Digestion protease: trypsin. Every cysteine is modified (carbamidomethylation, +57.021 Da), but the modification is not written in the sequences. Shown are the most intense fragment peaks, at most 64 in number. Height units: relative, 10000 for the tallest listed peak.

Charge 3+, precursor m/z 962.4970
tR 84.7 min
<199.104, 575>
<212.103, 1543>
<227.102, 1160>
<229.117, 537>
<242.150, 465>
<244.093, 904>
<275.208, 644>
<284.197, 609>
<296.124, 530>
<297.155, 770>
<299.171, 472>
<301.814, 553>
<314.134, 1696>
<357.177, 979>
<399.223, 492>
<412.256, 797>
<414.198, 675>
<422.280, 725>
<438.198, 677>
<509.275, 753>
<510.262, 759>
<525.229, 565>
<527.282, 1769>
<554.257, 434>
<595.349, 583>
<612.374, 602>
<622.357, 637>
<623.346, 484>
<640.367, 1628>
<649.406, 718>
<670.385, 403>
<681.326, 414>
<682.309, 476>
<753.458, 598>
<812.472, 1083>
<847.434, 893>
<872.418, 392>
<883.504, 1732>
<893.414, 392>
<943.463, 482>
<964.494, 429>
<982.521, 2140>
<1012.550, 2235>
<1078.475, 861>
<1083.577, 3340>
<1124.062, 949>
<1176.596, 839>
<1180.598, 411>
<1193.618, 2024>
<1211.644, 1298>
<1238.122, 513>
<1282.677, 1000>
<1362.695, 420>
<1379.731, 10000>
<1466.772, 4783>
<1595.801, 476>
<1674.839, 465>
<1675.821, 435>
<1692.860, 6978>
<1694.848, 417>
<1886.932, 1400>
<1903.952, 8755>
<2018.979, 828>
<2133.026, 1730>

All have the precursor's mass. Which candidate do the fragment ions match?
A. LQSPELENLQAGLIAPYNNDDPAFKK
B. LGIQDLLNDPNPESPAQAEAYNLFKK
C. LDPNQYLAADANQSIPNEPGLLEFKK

Candidate B. b and y ion matches: 3 for A, 24 for B and 3 for C.

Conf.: very strong
Peak labels: 212.103 -> int PN, 227.102 -> int PE, 229.117 -> int DL, 242.150 -> int IQ, 244.093 -> int QD, 275.208 -> y2, 284.197 -> b3, 296.124 -> int PES-H2O, 297.155 -> int PAQ, 299.171 -> int GIQ, 314.134 -> int PES, 357.177 -> int IQD, 412.256 -> b4, 414.198 -> int GIQD, 422.280 -> y3, 438.198 -> int PNPE, 509.275 -> b5-H2O, 510.262 -> b5-NH3, 525.229 -> int PNPES, 527.282 -> b5, 612.374 -> a6, 622.357 -> b6-H2O, 623.346 -> b6-NH3, 640.367 -> b6, 649.406 -> y5, 753.458 -> b7, 812.472 -> y6, 883.504 -> y7, 982.521 -> b9, 1012.550 -> y8, 1083.577 -> y9, 1176.596 -> b11-NH3, 1193.618 -> b11, 1211.644 -> y10, 1282.677 -> y11, 1362.695 -> y12-NH3, 1379.731 -> y12, 1466.772 -> y13, 1595.801 -> y14, 1674.839 -> b16, 1675.821 -> y15-NH3, 1692.860 -> y15, 1886.932 -> y17-NH3, 1903.952 -> y17, 2018.979 -> y18, 2133.026 -> y19